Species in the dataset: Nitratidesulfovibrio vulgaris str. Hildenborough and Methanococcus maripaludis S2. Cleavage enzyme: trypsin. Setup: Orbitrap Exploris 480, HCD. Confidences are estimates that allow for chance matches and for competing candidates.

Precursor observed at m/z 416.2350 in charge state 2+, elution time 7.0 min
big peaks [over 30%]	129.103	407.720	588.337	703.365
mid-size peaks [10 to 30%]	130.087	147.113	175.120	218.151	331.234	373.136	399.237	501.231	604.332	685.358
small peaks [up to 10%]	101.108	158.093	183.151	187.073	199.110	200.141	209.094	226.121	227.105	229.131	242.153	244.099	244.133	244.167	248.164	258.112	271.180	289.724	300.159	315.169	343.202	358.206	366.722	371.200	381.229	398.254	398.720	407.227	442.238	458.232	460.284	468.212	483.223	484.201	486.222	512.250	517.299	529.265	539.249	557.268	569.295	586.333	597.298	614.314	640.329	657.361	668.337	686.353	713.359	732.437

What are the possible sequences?
KDAGELAK
Estimated probability: 0.98
Close rivals: none

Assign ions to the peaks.
101.108 a1, 129.103 y1-H2O, 130.087 y1-NH3, 147.113 y1, 187.073 int DA, 200.141 y2-H2O, 218.151 y2, 226.121 b2-H2O, 227.105 b2-NH3, 244.133 b2, 258.112 int AGE, 300.159 int GEL, 315.169 b3, 331.234 y3, 373.136 int DAGE, 407.227 parent-H2O++, 407.720 parent-NH3++, 460.284 y4, 483.223 b5-H2O, 484.201 b5-NH3, 501.231 b5, 517.299 y5, 588.337 y6, 597.298 b6-NH3, 614.314 b6, 657.361 a7, 668.337 b7-NH3, 685.358 b7, 703.365 y7

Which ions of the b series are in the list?
b2, b3, b5, b6 and b7.

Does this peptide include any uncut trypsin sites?
1 missed, following K1.